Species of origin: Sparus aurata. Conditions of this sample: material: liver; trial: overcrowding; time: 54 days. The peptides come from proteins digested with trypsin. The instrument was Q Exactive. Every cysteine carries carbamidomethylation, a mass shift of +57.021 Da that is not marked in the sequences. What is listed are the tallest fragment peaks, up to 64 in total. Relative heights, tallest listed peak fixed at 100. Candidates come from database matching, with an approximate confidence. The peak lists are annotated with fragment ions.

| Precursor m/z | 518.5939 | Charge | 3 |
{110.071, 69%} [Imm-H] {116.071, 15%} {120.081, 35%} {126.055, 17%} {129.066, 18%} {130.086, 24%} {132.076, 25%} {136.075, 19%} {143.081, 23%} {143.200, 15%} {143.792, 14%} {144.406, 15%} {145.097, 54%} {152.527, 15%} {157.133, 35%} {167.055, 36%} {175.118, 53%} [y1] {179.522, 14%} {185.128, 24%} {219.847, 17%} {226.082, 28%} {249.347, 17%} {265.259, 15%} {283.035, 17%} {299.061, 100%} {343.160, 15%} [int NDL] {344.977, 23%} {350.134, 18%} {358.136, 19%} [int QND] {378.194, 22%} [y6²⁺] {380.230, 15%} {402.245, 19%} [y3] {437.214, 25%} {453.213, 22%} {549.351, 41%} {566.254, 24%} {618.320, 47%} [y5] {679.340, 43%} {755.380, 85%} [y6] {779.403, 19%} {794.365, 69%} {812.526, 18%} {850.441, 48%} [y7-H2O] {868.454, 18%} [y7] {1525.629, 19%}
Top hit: NTQNDLLHSENIR (good)
Modifications: none | Chemical formula: C63H104N22O24 | Calculated monoisotopic mass: 1552.7594 Da | Cleavages seen: 5 of 12 | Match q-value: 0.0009 | Protein match: Ezrin b (EZR, A0A671VIE1) | Protein positions: 619-631 | Protein's organism: Sparus aurata